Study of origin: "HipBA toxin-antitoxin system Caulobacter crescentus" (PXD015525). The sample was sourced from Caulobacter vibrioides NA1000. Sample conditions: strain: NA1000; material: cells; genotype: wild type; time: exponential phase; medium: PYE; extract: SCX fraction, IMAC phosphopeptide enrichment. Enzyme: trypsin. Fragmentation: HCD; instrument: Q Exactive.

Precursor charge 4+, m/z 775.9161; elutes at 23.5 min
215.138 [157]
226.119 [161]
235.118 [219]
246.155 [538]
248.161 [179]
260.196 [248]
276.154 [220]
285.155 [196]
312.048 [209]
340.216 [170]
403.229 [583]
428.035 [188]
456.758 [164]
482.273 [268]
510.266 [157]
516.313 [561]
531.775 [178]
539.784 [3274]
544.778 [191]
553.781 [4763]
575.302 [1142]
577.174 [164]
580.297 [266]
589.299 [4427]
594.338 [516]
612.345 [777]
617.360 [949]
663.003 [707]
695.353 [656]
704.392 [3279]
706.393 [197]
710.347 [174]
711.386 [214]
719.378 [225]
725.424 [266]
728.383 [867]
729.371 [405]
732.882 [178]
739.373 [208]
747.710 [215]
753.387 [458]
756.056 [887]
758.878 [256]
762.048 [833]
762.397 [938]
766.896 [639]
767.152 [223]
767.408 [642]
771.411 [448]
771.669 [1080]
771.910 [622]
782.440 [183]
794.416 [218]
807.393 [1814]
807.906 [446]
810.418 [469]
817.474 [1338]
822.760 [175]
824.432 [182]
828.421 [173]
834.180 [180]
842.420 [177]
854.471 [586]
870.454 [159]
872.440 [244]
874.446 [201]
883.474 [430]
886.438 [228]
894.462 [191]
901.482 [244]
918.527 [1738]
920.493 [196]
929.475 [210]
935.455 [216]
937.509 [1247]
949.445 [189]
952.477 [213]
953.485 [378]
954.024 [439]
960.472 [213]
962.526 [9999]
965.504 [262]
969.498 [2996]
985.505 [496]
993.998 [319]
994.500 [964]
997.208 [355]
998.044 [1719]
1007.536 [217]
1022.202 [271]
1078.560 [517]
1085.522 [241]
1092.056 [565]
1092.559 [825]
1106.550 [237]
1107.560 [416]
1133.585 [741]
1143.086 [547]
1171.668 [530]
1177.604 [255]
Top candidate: IVDRELQDHAPAVRAEEGPVTLSTLVER
Match probability: 0.90
Mods: none
Elemental formula: C133H222N40O45
Monoisotopic mass: 3099.6313 Da
Precursor error: +1.3 ppm
Bonds covered: 13 of 27
Precursor neutral mass: 3099.635 Da
Order not fixed by the main ion series: I1-Q7, P11-E17, V26-R28
Annotation:
215.138 int(TL)
403.229 y3+
516.313 y4+
544.778 b9-H2O++
553.781 b9++
580.297 b10-H2O++
589.299 b10++
617.360 y5+
663.003 b18+++
695.353 b19+++
704.392 y6+
711.386 y20+++
728.383 b20+++
771.411 precursor-H2O++++
771.669 precursor-H2O++++ isotope
817.474 y7+
854.471 b7+
918.527 y8+
952.477 b8-NH3+
962.526 y18++
969.498 b8+
993.998 b18++
998.044 y19++
1078.560 a9+
1092.056 b20++
1092.559 b20++ isotope
1106.550 b9+
1133.585 b21-H2O++
1171.668 y11+
1177.604 b10+